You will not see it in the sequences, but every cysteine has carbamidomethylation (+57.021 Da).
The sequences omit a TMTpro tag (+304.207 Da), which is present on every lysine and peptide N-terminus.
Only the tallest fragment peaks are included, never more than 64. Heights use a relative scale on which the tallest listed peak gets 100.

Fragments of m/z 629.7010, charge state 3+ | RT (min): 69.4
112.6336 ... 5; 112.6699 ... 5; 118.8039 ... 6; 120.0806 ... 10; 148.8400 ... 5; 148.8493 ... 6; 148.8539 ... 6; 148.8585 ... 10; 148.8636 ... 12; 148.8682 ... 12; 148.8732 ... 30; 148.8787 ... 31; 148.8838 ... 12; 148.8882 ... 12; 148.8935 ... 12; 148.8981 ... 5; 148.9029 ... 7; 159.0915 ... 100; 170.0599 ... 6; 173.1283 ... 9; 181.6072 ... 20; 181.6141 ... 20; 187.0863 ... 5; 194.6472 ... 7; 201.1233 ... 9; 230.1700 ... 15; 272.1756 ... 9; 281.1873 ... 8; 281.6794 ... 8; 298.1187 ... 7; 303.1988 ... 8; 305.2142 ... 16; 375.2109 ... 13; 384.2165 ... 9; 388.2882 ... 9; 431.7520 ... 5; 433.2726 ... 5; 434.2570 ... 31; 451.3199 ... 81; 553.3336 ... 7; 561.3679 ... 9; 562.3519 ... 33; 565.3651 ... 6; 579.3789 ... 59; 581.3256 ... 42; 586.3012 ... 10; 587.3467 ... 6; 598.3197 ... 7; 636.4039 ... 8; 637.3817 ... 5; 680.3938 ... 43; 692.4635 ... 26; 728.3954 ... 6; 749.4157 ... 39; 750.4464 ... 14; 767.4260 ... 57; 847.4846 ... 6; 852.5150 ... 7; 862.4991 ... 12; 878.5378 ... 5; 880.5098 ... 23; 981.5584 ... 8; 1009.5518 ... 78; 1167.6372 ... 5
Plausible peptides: {"EFVSLEWLQK": "99%"}
Modifications: only the fixed ones
Explained intensity: 64%
Backbone bonds with an ion: 9 of 9
Protein match: Ubiquitin carboxyl-terminal hydrolase 48 (USP48, Q86UV5)
Residues: 487-496
Order not shown by the fragments: none
Ions assigned: [(451.3199, "y1"), (579.3789, "y2"), (692.4635, "y3"), (878.5378, "y4"), (434.2570, "b1"), (581.3256, "b2"), (680.3938, "b3"), (767.4260, "b4"), (880.5098, "b5"), (1009.5518, "b6"), (561.3679, "y2-H2O"), (562.3519, "y2-NH3"), (281.6794, "y2-NH3++"), (749.4157, "b4-H2O"), (862.4991, "b5-H2O"), (553.3336, "a2"), (852.5150, "a5"), (981.5584, "a6"), (173.1283, "int(SL-CO)"), (201.1233, "int(SL)"), (120.0806, "Imm-F"), (159.0915, "Imm-W"), (305.2142, "whole tag")]

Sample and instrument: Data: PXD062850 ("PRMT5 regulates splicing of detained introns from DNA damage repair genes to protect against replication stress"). This sample is of Homo sapiens origin. Urea lysis, reduction and alkylation, chloroform-methanol precipitation, LysC/trypsin digestion, TMT labelling, basic pH reversed-phase fractionation (96 concatenated to 24, 12 analysed), LC-MS/MS on Orbitrap Eclipse. Sample details: material: Merkel cell carcinoma cells. The digestion used trypsin. Fragmentation was carried out by HCD, with Orbitrap Eclipse as the instrument.